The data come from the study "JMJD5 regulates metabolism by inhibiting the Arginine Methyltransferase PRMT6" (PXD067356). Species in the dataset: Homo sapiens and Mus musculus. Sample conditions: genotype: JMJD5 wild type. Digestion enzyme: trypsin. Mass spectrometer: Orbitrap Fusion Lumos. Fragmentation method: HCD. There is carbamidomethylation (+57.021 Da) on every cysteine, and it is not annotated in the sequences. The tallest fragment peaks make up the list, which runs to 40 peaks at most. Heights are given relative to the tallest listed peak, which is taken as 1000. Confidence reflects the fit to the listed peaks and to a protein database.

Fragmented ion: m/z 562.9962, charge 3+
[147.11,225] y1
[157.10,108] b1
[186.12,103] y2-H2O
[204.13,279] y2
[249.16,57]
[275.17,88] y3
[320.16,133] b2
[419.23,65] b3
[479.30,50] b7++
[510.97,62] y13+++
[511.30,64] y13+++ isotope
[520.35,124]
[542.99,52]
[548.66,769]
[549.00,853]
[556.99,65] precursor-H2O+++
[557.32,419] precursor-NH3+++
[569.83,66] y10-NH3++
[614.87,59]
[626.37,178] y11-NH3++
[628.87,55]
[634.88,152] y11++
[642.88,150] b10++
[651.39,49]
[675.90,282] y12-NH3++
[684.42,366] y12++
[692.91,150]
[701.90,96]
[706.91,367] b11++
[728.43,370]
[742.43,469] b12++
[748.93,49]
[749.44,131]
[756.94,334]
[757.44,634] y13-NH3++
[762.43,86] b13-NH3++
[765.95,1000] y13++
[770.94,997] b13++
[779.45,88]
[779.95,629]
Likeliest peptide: (carb)-IYVLLRRQAQQAGK
Match probability: 0.85
Other contenders: none
Mods: carbamylation on the N-terminus | Monoisotopic mass: 1685.9689 Da | Mass error: -1.3 ppm | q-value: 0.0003 | Observed mass: 1685.967 Da | Order taken from the database: L4-R7, Q8-Q10